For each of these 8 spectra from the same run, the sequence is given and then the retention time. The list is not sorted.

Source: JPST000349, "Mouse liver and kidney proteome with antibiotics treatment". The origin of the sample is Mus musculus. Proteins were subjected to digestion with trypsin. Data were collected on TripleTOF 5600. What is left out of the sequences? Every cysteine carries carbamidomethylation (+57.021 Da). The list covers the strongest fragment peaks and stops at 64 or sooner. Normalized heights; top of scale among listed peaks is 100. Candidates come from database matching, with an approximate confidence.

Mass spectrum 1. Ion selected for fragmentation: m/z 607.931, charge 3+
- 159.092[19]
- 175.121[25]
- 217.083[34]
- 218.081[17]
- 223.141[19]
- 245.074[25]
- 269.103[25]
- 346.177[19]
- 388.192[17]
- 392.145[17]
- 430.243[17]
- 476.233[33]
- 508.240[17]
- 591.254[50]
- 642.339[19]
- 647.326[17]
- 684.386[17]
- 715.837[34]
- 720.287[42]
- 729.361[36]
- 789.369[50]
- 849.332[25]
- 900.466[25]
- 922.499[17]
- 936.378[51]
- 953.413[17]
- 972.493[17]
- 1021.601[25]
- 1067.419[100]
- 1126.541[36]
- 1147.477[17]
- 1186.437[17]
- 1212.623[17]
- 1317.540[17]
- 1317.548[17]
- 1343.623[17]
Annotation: 175.121 y1, 476.233 y3, 591.254 y4, 720.287 y5, 849.332 y6, 936.378 y7, 1067.419 y8, 1317.548 y10, 789.369 y12++, 245.074 b2, 392.145 b3, 1186.437 y9-H2O, 217.083 a2, 159.092 imm W
Match: DEFLLHMSEEDWDR
Estimated confidence: 0.99
Elution time: 58.1 minutes

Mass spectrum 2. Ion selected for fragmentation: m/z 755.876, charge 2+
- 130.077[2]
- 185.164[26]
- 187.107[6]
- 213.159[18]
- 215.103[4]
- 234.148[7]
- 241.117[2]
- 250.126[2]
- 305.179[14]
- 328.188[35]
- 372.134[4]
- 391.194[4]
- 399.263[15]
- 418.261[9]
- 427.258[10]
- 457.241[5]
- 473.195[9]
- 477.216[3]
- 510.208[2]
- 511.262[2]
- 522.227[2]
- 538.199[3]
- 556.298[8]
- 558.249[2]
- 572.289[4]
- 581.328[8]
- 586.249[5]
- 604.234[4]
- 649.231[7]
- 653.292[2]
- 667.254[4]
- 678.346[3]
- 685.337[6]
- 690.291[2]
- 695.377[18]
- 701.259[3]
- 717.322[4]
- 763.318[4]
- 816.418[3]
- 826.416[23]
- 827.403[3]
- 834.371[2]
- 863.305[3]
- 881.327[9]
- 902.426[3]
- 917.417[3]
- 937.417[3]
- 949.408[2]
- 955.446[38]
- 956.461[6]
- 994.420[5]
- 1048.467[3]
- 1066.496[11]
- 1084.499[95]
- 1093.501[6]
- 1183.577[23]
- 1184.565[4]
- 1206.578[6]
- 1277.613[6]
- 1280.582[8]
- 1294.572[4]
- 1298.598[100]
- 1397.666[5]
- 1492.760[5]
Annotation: 234.148 y2, 305.179 y3, 418.261 y4, 581.328 y5, 695.377 y6, 826.416 y7, 955.446 y8, 1084.499 y9, 1183.577 y10, 1298.598 y11, 1397.666 y12, 213.159 b2, 328.188 b3, 427.258 b4, 556.298 b5, 685.337 b6, 1093.501 b9, 1206.578 b10, 1277.613 b11, 678.346 y6-NH3, 1066.496 y9-H2O, 1280.582 y11-H2O, 185.164 a2, 399.263 a4, 187.107 VD-CO internal, 215.103 VD internal, 538.199 EMNY internal
Match: LVDVEEMNYLASK
Estimated confidence: 0.99
Elution time: 50.8 minutes

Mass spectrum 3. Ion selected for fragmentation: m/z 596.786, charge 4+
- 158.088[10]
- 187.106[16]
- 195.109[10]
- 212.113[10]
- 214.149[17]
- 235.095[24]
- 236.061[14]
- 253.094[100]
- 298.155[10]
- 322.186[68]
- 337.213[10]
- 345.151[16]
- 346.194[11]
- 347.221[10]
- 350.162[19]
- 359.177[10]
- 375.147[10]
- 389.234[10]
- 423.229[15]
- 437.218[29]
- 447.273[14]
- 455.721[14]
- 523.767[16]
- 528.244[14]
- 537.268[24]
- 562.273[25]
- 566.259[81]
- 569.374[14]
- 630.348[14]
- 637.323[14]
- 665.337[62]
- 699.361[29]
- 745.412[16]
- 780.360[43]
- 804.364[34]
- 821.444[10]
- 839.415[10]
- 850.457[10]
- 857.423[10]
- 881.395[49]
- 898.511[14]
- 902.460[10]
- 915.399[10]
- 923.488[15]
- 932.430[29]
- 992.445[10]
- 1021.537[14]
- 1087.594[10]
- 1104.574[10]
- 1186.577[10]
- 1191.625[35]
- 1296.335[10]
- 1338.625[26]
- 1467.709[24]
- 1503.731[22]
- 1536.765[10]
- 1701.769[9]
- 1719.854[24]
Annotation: 322.186 y2, 437.218 y3, 566.259 y4, 665.337 y5, 780.360 y6, 881.395 y7, 253.094 b2, 699.361 b6, 455.721 b8++, 537.268 b9++, 1186.577 b10, 637.323 b11++, 1503.731 b13, 992.445 y8-H2O, 1701.769 b15-H2O, 447.273 HPVI internal
Match: DHPVIHPNYLSTETDVEDFR
Estimated confidence: 0.99
Elution time: 44.6 minutes

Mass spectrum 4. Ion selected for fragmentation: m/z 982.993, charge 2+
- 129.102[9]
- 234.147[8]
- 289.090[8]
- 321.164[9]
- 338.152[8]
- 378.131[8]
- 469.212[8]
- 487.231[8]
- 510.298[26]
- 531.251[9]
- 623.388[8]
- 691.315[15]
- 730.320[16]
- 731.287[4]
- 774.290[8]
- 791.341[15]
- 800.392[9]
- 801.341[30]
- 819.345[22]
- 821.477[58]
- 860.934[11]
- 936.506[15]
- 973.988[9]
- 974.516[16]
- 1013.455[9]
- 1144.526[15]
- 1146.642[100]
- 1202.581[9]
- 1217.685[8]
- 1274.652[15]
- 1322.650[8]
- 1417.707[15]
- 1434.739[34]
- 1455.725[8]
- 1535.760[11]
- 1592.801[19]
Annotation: 234.147 y2, 510.298 y4, 623.388 y5, 821.477 y7, 936.506 y8, 1146.642 y10, 1217.685 y11, 1434.739 y13, 1535.760 y14, 1592.801 y15, 860.934 y16++, 531.251 b5, 819.345 b8, 1144.526 b11, 1455.725 b14, 129.102 y1-H2O, 1417.707 y13-NH3, 731.287 b7-NH3, 801.341 b8-H2O, 973.988 parent-H2O++
Match: MLQGTCGAPIDPTIYLSK
Estimated confidence: 0.99
Elution time: 57.5 minutes

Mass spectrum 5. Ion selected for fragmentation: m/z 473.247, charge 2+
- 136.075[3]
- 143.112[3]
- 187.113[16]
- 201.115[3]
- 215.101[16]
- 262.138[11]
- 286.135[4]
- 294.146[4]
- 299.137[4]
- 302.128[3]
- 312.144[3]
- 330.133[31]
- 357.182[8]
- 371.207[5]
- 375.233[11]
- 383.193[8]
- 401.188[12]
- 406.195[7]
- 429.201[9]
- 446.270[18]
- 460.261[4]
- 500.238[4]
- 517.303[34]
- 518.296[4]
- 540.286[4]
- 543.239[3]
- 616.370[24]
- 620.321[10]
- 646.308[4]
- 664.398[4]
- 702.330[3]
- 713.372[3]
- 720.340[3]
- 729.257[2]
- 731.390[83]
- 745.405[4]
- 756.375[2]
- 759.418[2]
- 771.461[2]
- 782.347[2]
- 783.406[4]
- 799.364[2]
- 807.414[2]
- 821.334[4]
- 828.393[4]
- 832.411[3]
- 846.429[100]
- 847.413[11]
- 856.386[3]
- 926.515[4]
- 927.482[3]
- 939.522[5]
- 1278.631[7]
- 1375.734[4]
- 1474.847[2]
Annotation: 262.138 y2, 375.233 y3, 446.270 y4, 517.303 y5, 616.370 y6, 731.390 y7, 846.429 y8, 215.101 b2, 330.133 b3, 429.201 b4, 500.238 b5, 357.182 DVAA internal
Match: VDDVAALDK
Estimated confidence: 0.99
Elution time: 26.2 minutes

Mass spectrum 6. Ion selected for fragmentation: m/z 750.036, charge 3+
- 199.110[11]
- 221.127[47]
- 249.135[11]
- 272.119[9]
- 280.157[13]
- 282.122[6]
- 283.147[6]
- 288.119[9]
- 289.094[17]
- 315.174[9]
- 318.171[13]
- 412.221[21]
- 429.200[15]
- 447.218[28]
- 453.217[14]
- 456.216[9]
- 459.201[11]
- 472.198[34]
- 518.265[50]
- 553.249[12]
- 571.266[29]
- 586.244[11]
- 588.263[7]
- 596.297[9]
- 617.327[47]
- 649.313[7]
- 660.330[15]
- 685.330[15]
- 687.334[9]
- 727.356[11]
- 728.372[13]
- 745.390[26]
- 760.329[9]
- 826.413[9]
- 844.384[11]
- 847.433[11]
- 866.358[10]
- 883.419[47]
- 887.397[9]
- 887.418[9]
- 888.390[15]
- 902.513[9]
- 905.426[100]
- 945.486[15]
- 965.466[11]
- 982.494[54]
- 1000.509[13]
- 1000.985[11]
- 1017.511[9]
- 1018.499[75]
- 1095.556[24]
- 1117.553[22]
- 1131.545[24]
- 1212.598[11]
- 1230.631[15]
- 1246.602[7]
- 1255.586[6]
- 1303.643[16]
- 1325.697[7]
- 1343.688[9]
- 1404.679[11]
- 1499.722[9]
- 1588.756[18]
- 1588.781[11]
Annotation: 318.171 y3, 518.265 y5, 617.327 y6, 745.390 y7, 905.426 y8, 453.217 y8++, 1018.499 y9, 1117.553 y10, 1246.602 y11, 1303.643 y12, 1404.679 y13, 1588.756 y15, 1000.509 y19++, 447.218 b4, 660.330 b6, 945.486 b9, 1131.545 b11, 1343.688 b13, 887.397 y8-H2O, 888.390 y8-NH3, 826.413 b8-H2O, 1212.598 b12-H2O, 1325.697 b13-H2O, 221.127 a2, 199.110 PT internal, 288.119 TGE internal, 412.221 PTVN internal, 459.201 CQVA internal
Match: TFPTVNPSTGEVICQVAEGNK
Estimated confidence: 0.99
Elution time: 53.4 minutes

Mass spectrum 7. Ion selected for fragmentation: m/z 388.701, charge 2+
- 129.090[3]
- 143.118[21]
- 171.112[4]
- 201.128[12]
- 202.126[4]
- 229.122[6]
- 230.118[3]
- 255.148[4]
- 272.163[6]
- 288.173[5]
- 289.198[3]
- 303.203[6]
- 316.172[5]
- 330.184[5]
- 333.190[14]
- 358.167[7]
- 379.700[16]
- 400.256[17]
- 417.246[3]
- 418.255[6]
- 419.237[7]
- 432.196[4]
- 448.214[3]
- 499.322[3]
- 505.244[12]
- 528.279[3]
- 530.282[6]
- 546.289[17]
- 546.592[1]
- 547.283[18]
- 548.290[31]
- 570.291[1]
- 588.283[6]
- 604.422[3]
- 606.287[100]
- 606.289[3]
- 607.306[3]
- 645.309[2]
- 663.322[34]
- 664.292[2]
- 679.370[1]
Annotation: 333.190 y2, 448.214 y3, 505.244 y4, 606.289 y5, 171.112 b2, 272.163 b3, 316.172 y2-NH3, 588.283 y5-H2O, 143.118 a2, 379.700 parent-H2O++
Match: GITGDWK
Estimated confidence: 0.95
Elution time: 26.2 minutes

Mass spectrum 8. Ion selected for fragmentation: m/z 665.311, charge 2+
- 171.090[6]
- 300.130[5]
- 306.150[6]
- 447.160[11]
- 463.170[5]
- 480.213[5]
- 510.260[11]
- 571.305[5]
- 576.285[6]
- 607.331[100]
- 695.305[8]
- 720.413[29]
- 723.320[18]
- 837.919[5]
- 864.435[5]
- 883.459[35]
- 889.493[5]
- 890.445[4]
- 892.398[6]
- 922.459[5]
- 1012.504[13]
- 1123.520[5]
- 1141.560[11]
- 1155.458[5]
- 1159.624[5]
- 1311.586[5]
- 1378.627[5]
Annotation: 510.260 y4, 607.331 y5, 720.413 y6, 883.459 y7, 1012.504 y8, 1141.560 y9, 447.160 b4, 723.320 b6, 1123.520 y9-H2O
Match: GMEEYIPSTFR
Estimated confidence: 0.99
Elution time: 51.7 minutes